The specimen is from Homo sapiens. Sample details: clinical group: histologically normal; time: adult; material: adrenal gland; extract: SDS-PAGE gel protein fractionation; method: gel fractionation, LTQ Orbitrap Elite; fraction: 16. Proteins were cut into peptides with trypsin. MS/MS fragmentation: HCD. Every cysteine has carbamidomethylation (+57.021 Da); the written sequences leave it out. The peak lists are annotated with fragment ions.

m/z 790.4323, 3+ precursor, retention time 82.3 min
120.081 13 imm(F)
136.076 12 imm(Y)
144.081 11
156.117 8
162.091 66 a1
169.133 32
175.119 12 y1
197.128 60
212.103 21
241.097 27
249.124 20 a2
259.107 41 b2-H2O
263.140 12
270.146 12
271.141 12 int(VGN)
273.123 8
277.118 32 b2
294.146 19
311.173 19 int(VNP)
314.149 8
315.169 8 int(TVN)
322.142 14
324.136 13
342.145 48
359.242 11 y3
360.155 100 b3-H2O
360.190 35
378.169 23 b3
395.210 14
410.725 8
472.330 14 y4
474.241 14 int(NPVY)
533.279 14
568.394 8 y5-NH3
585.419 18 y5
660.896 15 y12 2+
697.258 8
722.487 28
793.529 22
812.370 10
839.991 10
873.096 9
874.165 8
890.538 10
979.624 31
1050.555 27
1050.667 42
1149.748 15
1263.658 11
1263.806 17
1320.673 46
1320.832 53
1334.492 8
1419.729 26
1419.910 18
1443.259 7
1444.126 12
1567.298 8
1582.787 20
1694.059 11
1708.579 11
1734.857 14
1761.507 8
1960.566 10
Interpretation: (+42.01)-FSTVNPVYVGNVAWAHILALR - 0.90
Modifications: acetylation on the N-terminus
Elemental formula: C112H169N29O28
Calculated monoisotopic mass: 2368.2692 Da
Matched intensity: 34%
Measured neutral mass: 2368.275 Da
Stretches of unproven order: F1-S2, V4-V9, G10-H16, A19-L20